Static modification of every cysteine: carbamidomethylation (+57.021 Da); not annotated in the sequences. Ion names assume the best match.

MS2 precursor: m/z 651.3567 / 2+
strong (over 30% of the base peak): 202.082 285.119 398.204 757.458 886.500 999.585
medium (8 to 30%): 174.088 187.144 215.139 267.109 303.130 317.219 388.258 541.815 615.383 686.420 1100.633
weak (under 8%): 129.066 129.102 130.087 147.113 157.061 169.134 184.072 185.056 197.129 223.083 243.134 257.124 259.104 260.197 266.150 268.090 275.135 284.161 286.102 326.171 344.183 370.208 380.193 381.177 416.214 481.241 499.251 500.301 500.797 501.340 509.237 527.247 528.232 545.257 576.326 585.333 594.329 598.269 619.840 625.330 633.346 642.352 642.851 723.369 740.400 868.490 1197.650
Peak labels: 886.500 (y9) | 285.119 (b3-H2O) | 757.458 (y8) | 202.082 (b2) | 999.585 (y10) | 398.204 (b4-H2O) | 686.420 (y7) | 1100.633 (y11) | 303.130 (b3) | 174.088 (a2) | 187.144 (internal TI-CO) | 317.219 (y3) | 615.383 (y6) | 388.258 (y4) | 541.815 (y11-H2O²⁺) | 215.139 (internal TI) | 197.129 (internal TI-H2O) | 868.490 (y9-H2O) | 501.340 (y5) | 147.113 (y1) | 416.214 (b4) | 642.851 (precursor-NH3²⁺) | 642.352 (precursor-H2O²⁺) | 545.257 (b5) | 243.134 (internal IE) | 275.135 (a3) | 344.183 (internal TIE) | 527.247 (b5-H2O) | 326.171 (internal TIE-H2O) | 370.208 (internal AANL) | 184.072 (b2-H2O) | 185.056 (b2-NH3) | 260.197 (y2) | 528.232 (b5-NH3) | 130.087 (y1-NH3) | 129.066 (internal AG) | 257.124 (internal AAN) | 129.102 (y1-H2O) | 585.333 (y12-H2O²⁺) | 286.102 (b3-NH3)
Top candidate: NSTIEAANLAGLK - 0.99
Modified residues: none | Monoisotopic mass: 1300.6987 Da | Backbone bonds with an ion: 11 of 12 | Measured neutral mass: 1300.699 Da

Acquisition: Sample details: run type: standard. Frag. method: HCD. The sample consists of synthetic peptides.